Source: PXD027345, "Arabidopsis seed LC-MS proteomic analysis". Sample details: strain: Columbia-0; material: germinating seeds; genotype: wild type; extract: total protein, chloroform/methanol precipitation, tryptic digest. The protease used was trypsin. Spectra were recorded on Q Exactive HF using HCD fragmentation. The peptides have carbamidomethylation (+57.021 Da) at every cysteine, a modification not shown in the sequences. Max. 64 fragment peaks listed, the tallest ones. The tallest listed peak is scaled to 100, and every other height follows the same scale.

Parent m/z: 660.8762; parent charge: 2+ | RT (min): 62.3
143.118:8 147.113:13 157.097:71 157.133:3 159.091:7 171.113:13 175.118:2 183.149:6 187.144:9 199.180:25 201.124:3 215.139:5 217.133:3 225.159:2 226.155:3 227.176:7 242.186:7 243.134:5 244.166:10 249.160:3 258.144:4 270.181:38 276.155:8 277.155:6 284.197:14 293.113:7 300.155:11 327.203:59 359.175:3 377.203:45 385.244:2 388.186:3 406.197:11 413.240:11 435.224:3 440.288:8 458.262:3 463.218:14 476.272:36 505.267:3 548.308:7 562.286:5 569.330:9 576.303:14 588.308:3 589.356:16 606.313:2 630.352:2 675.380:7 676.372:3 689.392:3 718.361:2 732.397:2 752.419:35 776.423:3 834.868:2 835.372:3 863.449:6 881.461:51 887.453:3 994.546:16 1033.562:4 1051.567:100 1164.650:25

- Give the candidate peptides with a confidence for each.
  1. [Carbamyl]-LIGLEYIVTEK, very likely, 90%

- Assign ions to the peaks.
  147.11 y1 | 276.16 y2 | 377.20 y3 | 476.27 y4 | 589.36 y5 | 752.42 y6 | 881.46 y7 | 994.55 y8 | 1051.57 y9 | 1164.65 y10 | 157.10 b1 | 270.18 b2 | 327.20 b3 | 440.29 b4 | 569.33 b5 | 732.40 b6 | 258.14 y2-H2O | 458.26 y4-H2O | 863.45 y7-H2O | 1033.56 y9-H2O | 242.19 a2 | 143.12 IG-CO internal | 171.11 IG internal | 201.12 VT internal | 215.14 LE-CO internal | 243.13 LE internal | 249.16 YI-CO internal | 277.16 YI internal | 284.20 IGL internal | 293.11 EY internal | 300.16 GLE internal | 388.19 LEY-H2O internal | 406.20 LEY internal | 413.24 IGLE internal | 463.22 GLEY internal | 505.27 EYIV internal